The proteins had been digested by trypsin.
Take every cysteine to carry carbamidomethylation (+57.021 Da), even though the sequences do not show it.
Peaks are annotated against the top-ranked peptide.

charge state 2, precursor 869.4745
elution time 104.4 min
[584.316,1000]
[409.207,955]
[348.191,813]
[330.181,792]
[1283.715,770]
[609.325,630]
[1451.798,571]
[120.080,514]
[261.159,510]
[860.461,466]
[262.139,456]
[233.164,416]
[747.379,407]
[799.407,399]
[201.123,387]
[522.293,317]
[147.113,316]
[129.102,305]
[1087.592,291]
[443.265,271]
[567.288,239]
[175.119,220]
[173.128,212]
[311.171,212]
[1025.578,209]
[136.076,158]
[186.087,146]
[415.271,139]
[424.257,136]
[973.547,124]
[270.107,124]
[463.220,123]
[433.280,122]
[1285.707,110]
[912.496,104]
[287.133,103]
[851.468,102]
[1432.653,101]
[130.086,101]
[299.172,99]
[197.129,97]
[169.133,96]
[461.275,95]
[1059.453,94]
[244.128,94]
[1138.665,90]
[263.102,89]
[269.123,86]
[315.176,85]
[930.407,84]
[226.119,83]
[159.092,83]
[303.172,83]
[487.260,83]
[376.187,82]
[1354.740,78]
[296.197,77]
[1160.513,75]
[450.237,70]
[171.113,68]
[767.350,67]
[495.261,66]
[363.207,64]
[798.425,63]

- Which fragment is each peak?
  175.12 [y1] | 303.17 [y2] | 487.26 [y4] | 584.32 [y5] | 747.38 [y6] | 860.46 [y7] | 973.55 [y8] | 1087.59 [y9] | 1283.72 [y11] | 1354.74 [y12] | 1451.80 [y13] | 186.09 [b2] | 287.13 [b3] | 567.29 [y5-17] | 269.12 [b3-18] | 270.11 [b3-17] | 311.17 [internal PVN] | 424.26 [internal PVNI] | 136.08 [immonium Y]

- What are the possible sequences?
  QGTPAPVNILYPPSQR
Match probability: 0.90

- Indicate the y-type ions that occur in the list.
  y1, y2, y4, y5, y6, y7, y8, y9, y11, y12 and y13.

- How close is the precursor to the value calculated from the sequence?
  The expected m/z is 869.4678, making the error +7.8 ppm.